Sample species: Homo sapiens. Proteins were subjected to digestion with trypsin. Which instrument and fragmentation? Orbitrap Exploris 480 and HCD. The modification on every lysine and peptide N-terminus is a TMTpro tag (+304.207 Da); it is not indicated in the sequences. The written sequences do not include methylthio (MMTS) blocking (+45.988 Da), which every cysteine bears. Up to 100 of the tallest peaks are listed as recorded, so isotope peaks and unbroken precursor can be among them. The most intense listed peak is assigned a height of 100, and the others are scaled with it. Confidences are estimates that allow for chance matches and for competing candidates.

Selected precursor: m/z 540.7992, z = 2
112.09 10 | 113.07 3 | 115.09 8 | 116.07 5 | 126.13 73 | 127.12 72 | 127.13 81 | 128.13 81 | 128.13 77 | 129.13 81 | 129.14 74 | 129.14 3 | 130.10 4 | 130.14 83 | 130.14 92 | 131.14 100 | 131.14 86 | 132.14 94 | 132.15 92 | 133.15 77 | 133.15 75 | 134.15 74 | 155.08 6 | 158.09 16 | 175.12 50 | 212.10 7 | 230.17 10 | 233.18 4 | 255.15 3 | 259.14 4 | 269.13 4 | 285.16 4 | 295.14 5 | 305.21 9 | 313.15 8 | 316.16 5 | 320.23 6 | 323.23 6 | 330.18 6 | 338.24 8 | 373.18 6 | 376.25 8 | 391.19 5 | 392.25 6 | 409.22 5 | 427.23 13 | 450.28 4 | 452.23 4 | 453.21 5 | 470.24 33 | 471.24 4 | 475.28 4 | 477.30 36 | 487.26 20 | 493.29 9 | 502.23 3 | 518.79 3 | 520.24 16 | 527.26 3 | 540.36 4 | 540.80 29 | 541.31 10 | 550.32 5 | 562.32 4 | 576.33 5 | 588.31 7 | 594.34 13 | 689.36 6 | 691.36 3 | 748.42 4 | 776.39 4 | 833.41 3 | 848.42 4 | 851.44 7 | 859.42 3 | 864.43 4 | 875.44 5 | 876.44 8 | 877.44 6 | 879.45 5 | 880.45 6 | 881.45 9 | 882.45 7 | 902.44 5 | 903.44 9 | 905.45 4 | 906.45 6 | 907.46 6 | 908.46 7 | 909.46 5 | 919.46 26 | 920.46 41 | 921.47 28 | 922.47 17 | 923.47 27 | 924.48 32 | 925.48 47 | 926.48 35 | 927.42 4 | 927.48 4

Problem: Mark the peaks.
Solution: 131.14 = tag reporter, 132.14 = tag reporter, 130.14 = tag reporter, 132.15 = tag reporter, 131.14 = tag reporter, 130.14 = tag reporter, 129.13 = tag reporter, 127.13 = tag reporter, 128.13 = tag reporter, 128.13 = tag reporter, 133.15 = tag reporter, 133.15 = tag reporter, 134.15 = tag reporter, 129.14 = tag reporter, 126.13 = tag reporter, 127.12 = tag reporter, 175.12 = y(1), 470.24 = y(5)-NH3, 540.80 = prec++, 487.26 = y(5), 158.09 = y(1)-NH3, 594.34 = b(3), 541.31 = prec++ isotope, 112.09 = immonium R-NH3, 305.21 = cleaved tag, 493.29 = b(2), 313.15 = int TPGG, 212.10 = int PGG, 588.31 = y(6), 689.36 = y(7), 373.18 = y(4)-NH3, 392.25 = b(1), 576.33 = b(3)-H2O, 316.16 = y(3)-NH3, 259.14 = y(2)-NH3, 475.28 = b(2)-H2O, 471.24 = y(5)-NH3 isotope, 748.42 = b(5), 129.14 = tag reporter

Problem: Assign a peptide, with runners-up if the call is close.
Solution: STTPGGTR
Estimated confidence: very high, 99%